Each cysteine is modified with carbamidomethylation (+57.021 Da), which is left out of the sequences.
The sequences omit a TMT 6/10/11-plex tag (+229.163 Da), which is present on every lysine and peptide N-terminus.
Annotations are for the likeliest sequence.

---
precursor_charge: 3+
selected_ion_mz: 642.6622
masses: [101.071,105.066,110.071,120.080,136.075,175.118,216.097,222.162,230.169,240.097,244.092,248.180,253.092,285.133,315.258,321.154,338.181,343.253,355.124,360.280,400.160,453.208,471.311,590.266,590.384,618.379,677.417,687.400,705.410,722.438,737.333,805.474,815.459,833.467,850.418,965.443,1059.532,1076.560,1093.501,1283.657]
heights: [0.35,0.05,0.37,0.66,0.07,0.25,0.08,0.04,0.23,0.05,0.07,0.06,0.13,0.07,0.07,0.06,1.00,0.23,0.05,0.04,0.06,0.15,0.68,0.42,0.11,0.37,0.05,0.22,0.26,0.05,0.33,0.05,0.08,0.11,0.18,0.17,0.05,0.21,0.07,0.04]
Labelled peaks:
ion	m/z
y2	338.181
b2	471.311
immonium F	120.080
y4	590.266
b3	618.379
immonium H	110.071
immonium Q	101.071
y5	737.333
b4	705.410
y1	175.118
b1	343.253
intact tag	230.169
b4-H2O	687.400
b7	1076.560
y6	850.418
y7	965.443
y3	453.208
HD internal	253.092
b5	833.467
a3	590.384
b5-H2O	815.459
SQ internal	216.097
a1	315.258
FH internal	285.133
QD internal	244.092
y8	1093.501
immonium Y	136.075
FHD internal	400.160
y2-NH3	321.154
a4	677.417
b7-NH3	1059.532
a5	805.474
Interpretation: IQFSQQDLFHDYR
Reliability: 99%
Runners-up: -
Mods: only the fixed ones
Chemical formula: C85[13C]4H129N22[15N]O25
Monoisotopic mass: 1924.9635 Da
Matched intensity: 95%
Bonds covered: 12 of 12
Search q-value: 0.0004
Protein: F5/8 type C domain-containing protein (NEMVEDRAFT_v1g105429, A7S5M9)
Observed mass: 1924.965 Da
Residues the ladder does not order: none

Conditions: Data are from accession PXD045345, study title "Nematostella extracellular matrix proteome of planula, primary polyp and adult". The sample is from Nematostella vectensis. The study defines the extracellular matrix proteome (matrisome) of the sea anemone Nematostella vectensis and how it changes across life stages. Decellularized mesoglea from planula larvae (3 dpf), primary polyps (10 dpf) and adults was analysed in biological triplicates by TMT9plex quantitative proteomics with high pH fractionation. Recorded for this sample: material: decellularized mesoglea (extracellular matrix). Proteolytic enzyme: trypsin. Data acquired on Q Exactive.